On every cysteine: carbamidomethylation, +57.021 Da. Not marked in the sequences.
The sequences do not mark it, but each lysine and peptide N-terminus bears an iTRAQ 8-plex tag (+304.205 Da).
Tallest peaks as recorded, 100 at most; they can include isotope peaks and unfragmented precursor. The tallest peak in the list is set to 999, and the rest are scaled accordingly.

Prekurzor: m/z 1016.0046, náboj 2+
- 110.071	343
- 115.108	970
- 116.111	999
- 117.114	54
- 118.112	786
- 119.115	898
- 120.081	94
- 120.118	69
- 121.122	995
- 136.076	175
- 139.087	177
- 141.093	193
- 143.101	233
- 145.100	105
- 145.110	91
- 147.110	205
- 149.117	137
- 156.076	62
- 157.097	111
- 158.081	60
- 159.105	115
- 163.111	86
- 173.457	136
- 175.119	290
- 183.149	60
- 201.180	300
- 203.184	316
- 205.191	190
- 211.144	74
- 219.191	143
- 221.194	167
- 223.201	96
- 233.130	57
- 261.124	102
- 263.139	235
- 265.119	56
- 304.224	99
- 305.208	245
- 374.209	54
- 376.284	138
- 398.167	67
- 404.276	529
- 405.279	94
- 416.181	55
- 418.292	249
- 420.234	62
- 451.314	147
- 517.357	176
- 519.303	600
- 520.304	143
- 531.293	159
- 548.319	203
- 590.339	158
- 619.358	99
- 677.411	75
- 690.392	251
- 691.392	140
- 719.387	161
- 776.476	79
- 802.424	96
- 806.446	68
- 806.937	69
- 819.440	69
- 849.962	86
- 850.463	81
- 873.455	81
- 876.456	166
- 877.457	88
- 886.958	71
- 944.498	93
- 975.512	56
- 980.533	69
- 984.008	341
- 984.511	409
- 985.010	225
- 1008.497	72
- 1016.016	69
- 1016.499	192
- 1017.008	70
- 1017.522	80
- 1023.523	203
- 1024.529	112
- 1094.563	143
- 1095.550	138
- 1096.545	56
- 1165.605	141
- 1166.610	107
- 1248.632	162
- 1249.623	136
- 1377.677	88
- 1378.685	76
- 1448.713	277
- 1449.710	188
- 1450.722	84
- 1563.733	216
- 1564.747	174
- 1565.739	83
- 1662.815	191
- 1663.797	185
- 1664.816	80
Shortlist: {"VDAEM[Oxidation]AAFGEAAPYLR": "secure"}
PTMs: oxidation on M5; Theoretical neutral mass: 2030.0086 Da; Precursor mass error: -6.9 ppm; Explained intensity: 63%; Backbone bonds with an ion: 13 of 15
Fragment assignments: 175.119 = y(1), 548.319 = y(4), 619.358 = y(5), 690.392 = y(6), 819.440 = y(7), 876.456 = y(8), 1023.523 = y(9), 1094.563 = y(10), 1165.605 = y(11), 404.276 = b(1), 519.303 = b(2), 590.339 = b(3), 719.387 = b(4), 1008.497 = b(7), 531.293 = y(4)-NH3, 1248.632 = y(12)-CH4SO, 1377.677 = y(13)-CH4SO, 1448.713 = y(14)-CH4SO, 1563.733 = y(15)-CH4SO, 802.424 = b(5)-CH4SO, 944.498 = b(7)-CH4SO, 376.284 = a(1), 691.392 = a(4), 984.008 = prec-CH4SO^2, 1016.016 = prec^2, 374.209 = PYL internal, 136.076 = imm(Y), 115.108 = reporter ion, 116.111 = reporter ion, 117.114 = reporter ion, 118.112 = reporter ion, 119.115 = reporter ion, 120.118 = reporter ion, 121.122 = reporter ion, 405.279 = b(1) iso1, 520.304 = b(2) iso1, 877.457 = y(8) iso1, 984.511 = prec-CH4SO^2 iso1, 985.010 = prec-CH4SO^2 iso2, 1024.529 = y(9) iso1, 1166.610 = y(11) iso1, 1378.685 = y(13)-CH4SO iso1, 1449.710 = y(14)-CH4SO iso1, 1450.722 = y(14)-CH4SO iso2, 1564.747 = y(15)-CH4SO iso1, 1565.739 = y(15)-CH4SO iso2

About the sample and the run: Sample organism: Sus scrofa domesticus. Experimental condition: run type: fraction series; strain: Duroc x Landrace x Large White crossbred; material: longissimus dorsi skeletal muscle; multiplexed diets: control (1.31% lysine), lysine deficiency (0.83% lysine), lysine rescue, pooled reference; fraction: 12. Digestion enzyme: trypsin. Fragment spectra were generated by HCD and measured on Orbitrap Fusion.